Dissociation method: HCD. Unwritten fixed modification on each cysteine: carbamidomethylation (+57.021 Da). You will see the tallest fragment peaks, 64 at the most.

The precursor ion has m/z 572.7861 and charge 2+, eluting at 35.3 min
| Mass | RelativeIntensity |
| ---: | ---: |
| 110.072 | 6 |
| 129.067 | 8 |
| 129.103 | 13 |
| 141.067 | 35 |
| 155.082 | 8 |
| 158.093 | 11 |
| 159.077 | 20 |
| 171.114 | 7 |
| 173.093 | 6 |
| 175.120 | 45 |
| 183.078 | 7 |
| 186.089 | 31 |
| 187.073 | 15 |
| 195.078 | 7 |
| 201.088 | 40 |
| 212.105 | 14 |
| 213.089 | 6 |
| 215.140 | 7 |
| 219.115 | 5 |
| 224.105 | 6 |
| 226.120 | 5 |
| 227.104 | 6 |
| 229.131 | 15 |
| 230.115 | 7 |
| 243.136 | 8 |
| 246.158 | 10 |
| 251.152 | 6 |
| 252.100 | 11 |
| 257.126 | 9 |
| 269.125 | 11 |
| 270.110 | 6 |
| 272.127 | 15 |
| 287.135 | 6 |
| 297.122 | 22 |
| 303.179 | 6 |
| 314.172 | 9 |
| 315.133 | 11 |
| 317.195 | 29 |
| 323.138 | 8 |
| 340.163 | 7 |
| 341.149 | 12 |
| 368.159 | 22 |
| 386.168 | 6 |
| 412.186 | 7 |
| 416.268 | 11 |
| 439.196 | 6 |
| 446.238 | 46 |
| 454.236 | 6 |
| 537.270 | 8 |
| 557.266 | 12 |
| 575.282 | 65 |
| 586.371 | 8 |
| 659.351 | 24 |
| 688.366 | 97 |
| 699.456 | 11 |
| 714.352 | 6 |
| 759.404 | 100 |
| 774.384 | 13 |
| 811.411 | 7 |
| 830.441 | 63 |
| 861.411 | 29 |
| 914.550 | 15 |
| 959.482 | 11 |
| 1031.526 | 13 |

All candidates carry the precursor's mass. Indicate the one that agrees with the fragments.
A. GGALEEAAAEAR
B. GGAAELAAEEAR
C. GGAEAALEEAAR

(C)
For the b and y ions, the match counts are 6 for A, 8 for B and 12 for C.

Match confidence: 99%
Peak identities: {"internal GA": 129.067, "a3": 158.093, "internal AE-CO": 173.093, "y1": 175.120, "internal AE-H2O": 183.078, "b3": 186.089, "internal AE": 201.088, "internal LE-CO": 215.140, "y2-NH3": 229.131, "internal LE": 243.136, "y2": 246.158, "internal AEA": 272.127, "a4": 287.135, "b4-H2O": 297.122, "internal ALE": 314.172, "b4": 315.133, "y3": 317.195, "b5-H2O": 368.159, "b5": 386.168, "b6-H2O": 439.196, "y4": 446.238, "y5-H2O": 557.266, "y5": 575.282, "y6": 688.366, "y7": 759.404, "y8": 830.441, "y9": 959.482}